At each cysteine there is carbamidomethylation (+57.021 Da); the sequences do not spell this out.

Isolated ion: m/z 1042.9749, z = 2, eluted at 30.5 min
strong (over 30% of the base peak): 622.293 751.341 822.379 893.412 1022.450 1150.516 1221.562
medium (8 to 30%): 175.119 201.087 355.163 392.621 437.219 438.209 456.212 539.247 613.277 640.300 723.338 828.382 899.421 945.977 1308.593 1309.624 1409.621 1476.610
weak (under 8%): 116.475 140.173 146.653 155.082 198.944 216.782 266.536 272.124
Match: AEATTTTTSAGAEAAEGQFDR (prob. 99%)
Intensity explained: 76%
Bonds covered: 13 of 20
Measured neutral mass: 2083.935 Da
Order taken from the database: A1-E2, G11-A12, G17-Q18, F19-D20
Peak annotations:
mz,ion
175.12,y1
201.09,b2
272.12,b3
355.16,b4-H2O
437.22,y3
456.21,b5-H2O
622.29,y5
751.34,y6
822.38,y7
893.41,y8
1022.45,y9
1150.52,y11
1221.56,y12
1308.59,y13
1409.62,y14

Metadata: Species sampled: Homo sapiens. Enzymatic digestion was performed using trypsin. Tandem mass spectra were obtained by HCD.